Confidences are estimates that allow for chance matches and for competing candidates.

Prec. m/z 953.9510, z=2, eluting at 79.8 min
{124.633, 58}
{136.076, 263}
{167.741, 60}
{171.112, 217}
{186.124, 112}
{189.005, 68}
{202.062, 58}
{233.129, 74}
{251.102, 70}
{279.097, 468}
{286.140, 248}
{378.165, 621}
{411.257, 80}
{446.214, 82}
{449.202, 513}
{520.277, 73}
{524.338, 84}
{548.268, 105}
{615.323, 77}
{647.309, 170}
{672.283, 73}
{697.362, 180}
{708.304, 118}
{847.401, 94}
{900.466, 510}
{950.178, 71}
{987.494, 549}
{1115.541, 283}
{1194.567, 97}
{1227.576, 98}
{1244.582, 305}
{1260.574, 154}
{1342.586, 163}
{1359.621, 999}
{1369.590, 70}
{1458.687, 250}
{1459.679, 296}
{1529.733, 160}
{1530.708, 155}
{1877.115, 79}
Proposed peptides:
1. YDVAVDEQSPRPGQQAF: 0.99
Mods: none
Error: +0.9 ppm
Share of listed intensity explained: 79%
Neutral mass: 1905.887 Da
Specificity: one end was not made by the enzyme
Peak identities:
1359.621  y12+
378.165  b3+
987.494  y9+
449.202  b4+
900.466  y8+
279.097  b2+
1244.582  y11+
1459.679  y13+ isotope
1115.541  y10+
136.076  immonium Y
1458.687  y13+
286.140  internal DVA
171.112  internal VA
647.309  y6+
1342.586  y12-NH3+
1529.733  y14+
1260.574  b11+
548.268  b5+
1227.576  y11-NH3+
251.102  a2+

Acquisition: Peptides were produced with trypsin as the protease. Acquired with HCD fragmentation.